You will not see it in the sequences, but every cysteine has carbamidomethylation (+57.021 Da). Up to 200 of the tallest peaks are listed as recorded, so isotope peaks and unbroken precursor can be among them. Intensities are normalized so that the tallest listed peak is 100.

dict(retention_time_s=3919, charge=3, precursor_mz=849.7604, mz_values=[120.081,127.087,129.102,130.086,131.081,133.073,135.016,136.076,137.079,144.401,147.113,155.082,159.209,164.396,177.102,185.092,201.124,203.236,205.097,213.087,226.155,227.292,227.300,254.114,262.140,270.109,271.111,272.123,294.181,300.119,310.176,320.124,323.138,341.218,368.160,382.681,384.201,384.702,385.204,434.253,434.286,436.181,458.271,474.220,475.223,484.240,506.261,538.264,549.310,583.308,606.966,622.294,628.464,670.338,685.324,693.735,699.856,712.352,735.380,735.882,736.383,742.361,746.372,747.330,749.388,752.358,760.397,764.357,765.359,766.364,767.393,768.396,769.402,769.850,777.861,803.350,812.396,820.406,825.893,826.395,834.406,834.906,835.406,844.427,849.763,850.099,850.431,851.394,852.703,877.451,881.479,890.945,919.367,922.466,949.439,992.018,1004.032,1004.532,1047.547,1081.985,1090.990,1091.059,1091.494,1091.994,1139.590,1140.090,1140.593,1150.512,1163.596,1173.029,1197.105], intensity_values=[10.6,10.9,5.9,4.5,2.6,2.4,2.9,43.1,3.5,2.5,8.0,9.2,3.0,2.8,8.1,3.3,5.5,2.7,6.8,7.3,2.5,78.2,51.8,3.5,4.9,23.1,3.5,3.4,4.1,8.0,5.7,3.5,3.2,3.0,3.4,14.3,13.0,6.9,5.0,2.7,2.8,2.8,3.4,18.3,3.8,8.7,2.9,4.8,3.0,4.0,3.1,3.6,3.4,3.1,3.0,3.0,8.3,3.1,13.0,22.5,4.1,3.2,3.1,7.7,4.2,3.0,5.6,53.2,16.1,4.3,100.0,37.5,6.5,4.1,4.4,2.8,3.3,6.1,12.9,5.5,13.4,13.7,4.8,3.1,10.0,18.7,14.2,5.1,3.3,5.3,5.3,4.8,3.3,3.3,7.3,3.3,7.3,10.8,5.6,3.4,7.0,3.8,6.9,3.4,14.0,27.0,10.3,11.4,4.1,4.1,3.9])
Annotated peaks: y1 147.113; y2 262.140; y4 474.220; y6 670.338; y7 767.393; y7^2 384.201; y18^2 1004.032; y19^2 1047.547; y20^2 1091.059; y21^2 1139.590; y22^2 1197.105; b2 155.082; b3 270.109; b13^2 685.324; b15^2 777.861; b16^2 834.406; b17^2 890.945; y1-H2O 129.102; y1-NH3 130.086; y7-H2O 749.388; b5-H2O 436.181; b16-NH3^2 825.893; a2 127.087; prec^3 849.763; PSS-H2O internal 254.114; PSS internal 272.123; PPV internal 294.181; DPS internal 300.119; NLI internal 341.218; PPVPD internal 506.261; Imm-F 120.081; b3 M+1 271.111; y7^2 M+1 384.702; y7^2 M+2 385.204; y4 M+1 475.223; y7 M+1 768.396; y7 M+2 769.402; b16-NH3^2 M+1 826.395; b16^2 M+1 834.906; b16^2 M+2 835.406; prec^3 M+1 850.099; prec^3 M+2 850.431; y18^2 M+1 1004.532; y21^2 M+1 1140.090; y21^2 M+2 1140.593
Best match: GPDPSSPAFRIEDANLIPPVPDDK (prob. 0.99)
Modifications: none; Elemental formula: C113H175N29O38; Explained intensity: 48%; Protein's organism: Homo sapiens; Measured neutral mass: 2546.259 Da

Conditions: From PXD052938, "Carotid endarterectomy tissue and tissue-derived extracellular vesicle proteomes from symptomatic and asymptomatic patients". Source species: Homo sapiens. Carotid endarterectomy specimens from symptomatic and asymptomatic patients were dissected into the maximally diseased plaque zone and adjacent marginal zones. Extracellular vesicles were isolated from each region and profiled by label-free proteomics alongside a subset of intact tissues. The aim is to see how the plaque vesicle proteome differs by symptom status and tissue region. Proteins were proteolysed with trypsin. Setup: Orbitrap Exploris 480, HCD.